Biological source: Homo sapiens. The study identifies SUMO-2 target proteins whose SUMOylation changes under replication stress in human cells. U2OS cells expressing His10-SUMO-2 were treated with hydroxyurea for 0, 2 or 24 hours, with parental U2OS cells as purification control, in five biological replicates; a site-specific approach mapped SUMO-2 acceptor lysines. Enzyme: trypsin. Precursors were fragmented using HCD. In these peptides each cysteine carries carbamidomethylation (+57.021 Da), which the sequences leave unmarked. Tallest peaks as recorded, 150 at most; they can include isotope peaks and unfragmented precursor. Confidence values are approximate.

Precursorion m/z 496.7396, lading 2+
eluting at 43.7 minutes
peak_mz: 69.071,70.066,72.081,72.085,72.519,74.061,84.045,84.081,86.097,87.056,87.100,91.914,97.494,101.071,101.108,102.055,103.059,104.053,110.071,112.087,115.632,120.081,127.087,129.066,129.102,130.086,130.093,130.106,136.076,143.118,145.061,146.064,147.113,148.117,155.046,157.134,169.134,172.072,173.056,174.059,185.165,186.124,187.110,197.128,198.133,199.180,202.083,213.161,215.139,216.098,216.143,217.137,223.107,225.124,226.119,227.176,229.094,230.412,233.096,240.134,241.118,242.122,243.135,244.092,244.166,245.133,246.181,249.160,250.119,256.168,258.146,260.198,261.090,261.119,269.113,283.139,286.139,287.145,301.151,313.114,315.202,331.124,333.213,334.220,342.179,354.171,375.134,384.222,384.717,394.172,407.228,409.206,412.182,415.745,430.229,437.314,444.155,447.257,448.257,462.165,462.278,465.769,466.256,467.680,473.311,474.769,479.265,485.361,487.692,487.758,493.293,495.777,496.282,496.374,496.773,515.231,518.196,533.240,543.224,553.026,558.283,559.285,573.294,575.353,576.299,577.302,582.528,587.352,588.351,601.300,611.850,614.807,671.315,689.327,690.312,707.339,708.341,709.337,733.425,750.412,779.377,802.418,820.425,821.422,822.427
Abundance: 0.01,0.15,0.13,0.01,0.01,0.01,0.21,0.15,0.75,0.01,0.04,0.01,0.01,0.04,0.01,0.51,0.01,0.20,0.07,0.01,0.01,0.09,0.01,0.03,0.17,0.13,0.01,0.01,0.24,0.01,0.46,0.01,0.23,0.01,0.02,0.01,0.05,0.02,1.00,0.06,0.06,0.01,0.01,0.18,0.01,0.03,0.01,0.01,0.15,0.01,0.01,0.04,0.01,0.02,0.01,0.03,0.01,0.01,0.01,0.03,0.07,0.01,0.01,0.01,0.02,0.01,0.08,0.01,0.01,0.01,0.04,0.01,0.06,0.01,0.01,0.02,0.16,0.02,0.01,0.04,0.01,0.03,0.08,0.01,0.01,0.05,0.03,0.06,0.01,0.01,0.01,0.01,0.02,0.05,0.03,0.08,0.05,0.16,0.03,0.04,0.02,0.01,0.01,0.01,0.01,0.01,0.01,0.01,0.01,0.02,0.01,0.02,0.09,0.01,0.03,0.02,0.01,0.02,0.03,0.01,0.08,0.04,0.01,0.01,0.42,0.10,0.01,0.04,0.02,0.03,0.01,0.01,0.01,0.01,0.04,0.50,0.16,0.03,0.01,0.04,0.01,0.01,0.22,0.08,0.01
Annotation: y1 at 147.113, y2 at 246.181, y3 at 333.213, y4 at 447.257, y5 at 576.299, y6 at 707.339, y6(2+) at 354.171, y7 at 820.425, b1 at 173.056, b2 at 286.139, y1-18 at 129.102, y1-17 at 130.086, y3-18 at 315.202, y4-17 at 430.229, y5-18 at 558.283, y6-18 at 689.327, y6-17 at 690.312, y7-18 at 802.418, a1 at 145.061, a2 at 258.146, int. SV at 187.110, int. NS at 202.083, int. EN-28 at 216.098, int. IM-28 at 217.137, int. ME-28 at 233.096, int. EN at 244.092, int. IM at 245.133, int. ME at 261.090, int. NSV-18 at 283.139, int. NSV at 301.151, int. ENS-18 at 313.114, int. ENS at 331.124, int. MEN at 375.134, int. MENS at 462.165, imm(V) at 72.081, imm(E-18) at 84.045, imm(K-17) at 84.081, imm(L/I) at 86.097, imm(N) at 87.056, imm(K) at 101.108, imm(E) at 102.055, imm(M) at 104.053, imm(L/I)+i at 87.100, imm(E)+i at 103.059, y1-18+i at 130.106, a1+i at 146.064, y1+i at 148.117, b1+i at 174.059, b2+i at 287.145, y3+i at 334.220, y4+i at 448.257, y5-18+i at 559.285, y5+i at 577.302, y6+i at 708.341, y7+i at 821.422, y7+2i at 822.427
Sequences that fit: {"[Carbamyl]-EIMENSVK": "99%"}
Formula: C40H69N11O16S
Theoretical neutral mass: 991.4644 Da
Precursor mass error: +0.2 ppm
Share of listed intensity explained: 74%
Bonds covered: 7 of 7
Protein: Zinc finger protein 462 (ZNF462, Q96JM2)
Observed mass: 991.465 Da
Order taken from the database: none